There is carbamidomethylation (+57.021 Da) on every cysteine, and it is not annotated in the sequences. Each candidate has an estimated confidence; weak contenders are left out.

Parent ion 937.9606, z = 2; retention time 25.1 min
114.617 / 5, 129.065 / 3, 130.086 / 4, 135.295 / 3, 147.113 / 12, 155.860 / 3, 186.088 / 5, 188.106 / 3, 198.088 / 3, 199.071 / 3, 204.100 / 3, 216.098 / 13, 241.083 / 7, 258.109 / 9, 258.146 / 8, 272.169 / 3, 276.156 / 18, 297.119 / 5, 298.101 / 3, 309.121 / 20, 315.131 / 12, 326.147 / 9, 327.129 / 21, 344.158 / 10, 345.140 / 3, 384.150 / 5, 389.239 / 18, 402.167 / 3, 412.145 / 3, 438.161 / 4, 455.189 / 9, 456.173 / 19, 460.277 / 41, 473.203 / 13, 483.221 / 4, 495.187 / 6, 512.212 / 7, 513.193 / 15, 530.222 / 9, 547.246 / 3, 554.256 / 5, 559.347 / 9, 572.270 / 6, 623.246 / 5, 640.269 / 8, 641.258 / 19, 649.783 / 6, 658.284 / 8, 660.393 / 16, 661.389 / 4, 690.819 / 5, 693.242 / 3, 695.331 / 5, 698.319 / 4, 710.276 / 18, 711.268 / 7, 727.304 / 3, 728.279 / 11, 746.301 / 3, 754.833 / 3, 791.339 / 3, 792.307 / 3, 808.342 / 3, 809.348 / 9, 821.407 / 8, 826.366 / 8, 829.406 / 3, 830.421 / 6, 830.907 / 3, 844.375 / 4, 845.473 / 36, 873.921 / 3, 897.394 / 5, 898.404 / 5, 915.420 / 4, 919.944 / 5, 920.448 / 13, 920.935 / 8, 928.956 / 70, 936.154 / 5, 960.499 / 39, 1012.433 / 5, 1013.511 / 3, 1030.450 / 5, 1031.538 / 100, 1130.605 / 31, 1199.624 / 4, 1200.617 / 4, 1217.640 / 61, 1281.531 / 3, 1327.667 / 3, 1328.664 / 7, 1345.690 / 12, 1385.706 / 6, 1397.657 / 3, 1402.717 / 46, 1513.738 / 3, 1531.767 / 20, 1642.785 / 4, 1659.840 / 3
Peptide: QSQEGQSVADGQTVALEK
Assignment confidence: 99%
Alternatives: none
Modified residues: none
Chemical formula: C76H127N23O32
Mass error: +2.6 ppm
Intensity explained: 79%
Backbone bonds with an ion: 16 of 17
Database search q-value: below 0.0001
Source protein: Microtubule-actin cross-linking factor 1, isoforms 1/2/3/4 (Macf1, Q9QXZ0)
Protein positions: 2235-2252
Taxon: Mus musculus
Neutral mass: 1873.907 Da
Residues whose order the peaks leave open: G11-Q12
Ion assignments: 130.086 (y1-NH3), 147.113 (y1), 186.088 (internal GQ), 188.106 (a2), 198.088 (b2-H2O), 199.071 (b2-NH3), 216.098 (b2), 258.109 (internal QE), 258.146 (y2-H2O), 276.156 (y2), 297.119 (internal QEG-H2O), 315.131 (internal QEG), 326.147 (b3-H2O), 327.129 (b3-NH3), 344.158 (b3), 345.140 (internal SQE), 389.239 (y3), 455.189 (b4-H2O), 456.173 (b4-NH3), 460.277 (y4), 473.203 (b4), 512.212 (b5-H2O), 513.193 (b5-NH3), 530.222 (b5), 559.347 (y5), 640.269 (b6-H2O), 641.258 (b6-NH3), 658.284 (b6), 660.393 (y6), 727.304 (b7-H2O), 728.279 (b7-NH3), 821.407 (y16-H2O²⁺), 826.366 (b8-H2O), 830.421 (y16²⁺), 844.375 (b8), 845.473 (y8), 873.921 (y17²⁺), 898.404 (b9-NH3), 915.420 (b9), 928.956 (parent-H2O²⁺), 960.499 (y9), 1012.433 (b10-H2O), 1030.450 (b10), 1031.538 (y10), 1130.605 (y11), 1199.624 (y12-H2O), 1200.617 (y12-NH3), 1217.640 (y12), 1328.664 (y13-NH3), 1345.690 (y13), 1385.706 (y14-NH3), 1402.717 (y14), 1513.738 (y15-H2O), 1531.767 (y15), 1642.785 (y16-NH3), 1659.840 (y16)

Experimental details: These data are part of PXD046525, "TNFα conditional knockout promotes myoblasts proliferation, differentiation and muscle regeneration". Origin (species): Mus musculus. The sample: material: primary myoblasts; genotype: floxed control (Tnf flox); time: 2 days differentiation; extract: nuclear protein fraction. Digestion was done with trypsin. The spectra come from Orbitrap Exploris 480, and fragmentation was by HCD.